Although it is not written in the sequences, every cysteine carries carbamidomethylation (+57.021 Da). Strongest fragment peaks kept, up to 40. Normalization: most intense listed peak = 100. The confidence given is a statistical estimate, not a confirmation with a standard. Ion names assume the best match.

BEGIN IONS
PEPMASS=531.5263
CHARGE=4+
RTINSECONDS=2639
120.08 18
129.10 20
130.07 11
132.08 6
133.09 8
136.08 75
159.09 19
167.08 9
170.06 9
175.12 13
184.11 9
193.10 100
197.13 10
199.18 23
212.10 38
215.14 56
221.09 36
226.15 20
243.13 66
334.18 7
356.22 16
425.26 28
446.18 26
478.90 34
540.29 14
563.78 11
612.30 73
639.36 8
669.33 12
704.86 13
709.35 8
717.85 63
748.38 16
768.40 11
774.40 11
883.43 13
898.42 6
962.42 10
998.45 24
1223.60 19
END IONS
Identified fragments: y_1 at 175.12; y_3 at 425.26; y_4 at 540.29; y_5 at 639.36; y_6 at 768.40; y_7 at 883.43; y_8 at 998.45; y_9^2 at 563.78; y_10 at 1223.60; y_10^2 at 612.30; y_11^2 at 669.33; y_12^2 at 717.85; y_12^3 at 478.90; y_13^2 at 774.40; b_2 at 221.09; b_3 at 334.18; y_12-17^2 at 709.35; a_2 at 193.10; int(PN-28) at 184.11; int(PN) at 212.10; int(LE-28) at 215.14; int(PK) at 226.15; int(LE) at 243.13; int(LEL) at 356.22; imm(Y) at 136.08
Best hit: GYLELIPNPKDN[+0.9840]EVDHIR
Confidence: firm
Alternatives: n/a
PTMs: deamidation on N12; Calculated monoisotopic mass: 2122.0695 Da; Intensity explained: 79%

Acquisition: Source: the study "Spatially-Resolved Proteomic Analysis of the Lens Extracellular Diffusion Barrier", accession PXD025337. The sample analysed here came from Bos taurus. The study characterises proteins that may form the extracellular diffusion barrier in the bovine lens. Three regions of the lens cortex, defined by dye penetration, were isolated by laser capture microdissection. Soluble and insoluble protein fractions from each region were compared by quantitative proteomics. Sample conditions: material: lens cortex (laser capture microdissected). The peptides come from proteins digested with trypsin. The fragmentation method was HCD, and the measurements were made on Q Exactive Plus.